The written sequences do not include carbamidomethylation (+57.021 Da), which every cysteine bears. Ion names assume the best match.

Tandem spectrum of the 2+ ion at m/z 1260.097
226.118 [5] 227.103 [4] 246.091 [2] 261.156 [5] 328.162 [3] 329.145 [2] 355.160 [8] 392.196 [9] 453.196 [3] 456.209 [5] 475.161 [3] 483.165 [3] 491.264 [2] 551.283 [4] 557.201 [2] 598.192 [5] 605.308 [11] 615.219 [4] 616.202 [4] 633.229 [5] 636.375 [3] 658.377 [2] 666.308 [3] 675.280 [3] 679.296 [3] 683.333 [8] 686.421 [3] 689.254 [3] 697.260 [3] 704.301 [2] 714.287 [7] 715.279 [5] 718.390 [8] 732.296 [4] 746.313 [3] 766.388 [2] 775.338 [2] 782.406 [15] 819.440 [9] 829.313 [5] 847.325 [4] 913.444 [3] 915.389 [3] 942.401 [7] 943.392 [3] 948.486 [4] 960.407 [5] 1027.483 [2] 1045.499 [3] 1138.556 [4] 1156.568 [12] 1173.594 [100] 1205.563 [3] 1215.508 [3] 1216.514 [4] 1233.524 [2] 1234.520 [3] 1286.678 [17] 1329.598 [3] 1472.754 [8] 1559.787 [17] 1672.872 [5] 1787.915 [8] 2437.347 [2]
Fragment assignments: 261.156 (y2), 392.196 (y3), 491.264 (y4), 605.308 (y5), 718.390 (y6), 819.440 (y7), 948.486 (y8), 1173.594 (y10), 1286.678 (y11), 1472.754 (y12), 1559.787 (y13), 1672.872 (y14), 1787.915 (y15), 633.229 (b7), 732.296 (b8), 847.325 (b9), 960.407 (b10), 1233.524 (b12), 1156.568 (y10-NH3), 615.219 (b7-H2O), 616.202 (b7-NH3), 714.287 (b8-H2O), 829.313 (b9-H2O), 942.401 (b10-H2O), 1215.508 (b12-H2O), 704.301 (a8), 226.118 (int(PQ)), 246.091 (int(MN)), 329.145 (int(NDV)), 355.160 (int(PQE)), 456.209 (int(PQET)), 683.333 (int(PQETLN)), 1216.514 (b12-H2O 13C), 1234.520 (b12 13C)
ID: GTGGMNDVDISWIPQETLNVMNK (99%)
Modified residues: none; Formula: C107H171N29O37S2; Intensity explained: 75%; Bond coverage: 14 of 22; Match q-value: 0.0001; Measured neutral mass: 2518.179 Da

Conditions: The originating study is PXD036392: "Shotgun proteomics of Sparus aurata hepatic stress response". Sample: Sparus aurata. Experimental condition: material: liver; trial: overcrowding; time: 54 days. Proteins were cut into peptides with trypsin. The instrument in this experiment was Q Exactive.